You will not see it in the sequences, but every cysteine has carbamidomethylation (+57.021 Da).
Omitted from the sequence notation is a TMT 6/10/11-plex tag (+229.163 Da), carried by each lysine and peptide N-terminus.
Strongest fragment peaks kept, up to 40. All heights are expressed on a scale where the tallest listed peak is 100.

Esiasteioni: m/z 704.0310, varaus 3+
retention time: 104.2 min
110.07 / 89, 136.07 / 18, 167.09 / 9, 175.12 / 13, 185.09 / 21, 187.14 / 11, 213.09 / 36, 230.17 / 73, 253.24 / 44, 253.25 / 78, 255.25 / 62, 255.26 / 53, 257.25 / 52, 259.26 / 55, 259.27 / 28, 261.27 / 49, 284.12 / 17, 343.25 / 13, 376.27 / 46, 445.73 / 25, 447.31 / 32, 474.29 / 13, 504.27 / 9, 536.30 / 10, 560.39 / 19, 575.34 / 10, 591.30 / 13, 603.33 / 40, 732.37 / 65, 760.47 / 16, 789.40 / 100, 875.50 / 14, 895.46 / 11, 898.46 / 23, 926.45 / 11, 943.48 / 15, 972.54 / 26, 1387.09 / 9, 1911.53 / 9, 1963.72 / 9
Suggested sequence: LMEEGHPDPDAELAK
Estimated probability: 0.99
Mods: only the fixed ones; Theoretical neutral mass: 2109.0818 Da; Precursor mass error: -5.0 ppm; Matched intensity: 49%; Bonds covered: 12 of 14; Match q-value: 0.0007; Protein: RNA-binding protein 25 (MGAL_10B064059, A0A8B6GAV0); Organism: Mytilus galloprovincialis; Observed mass: 2109.071 Da
Assignments:
789.40 → b5
110.07 → immonium H
230.17 → whole tag
732.37 → b4
376.27 → y1
603.33 → b3
447.31 → y2
972.54 → y7
898.46 → a6
560.39 → y3
284.12 → int PDA
760.47 → y5
875.50 → y6
343.25 → b1
474.29 → b2
926.45 → b6
575.34 → a3

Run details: The origin of the sample is Mytilus galloprovincialis. The sample: material: oocytes; multiplexed conditions: seawater control, DMSO 1.5 M, ethylene glycol 1.5 M, each cryoprotectant with flash freezing or monitored slow freezing; fraction: 1. The enzyme used for digestion was trypsin. Instrument of acquisition: LTQ Orbitrap Elite.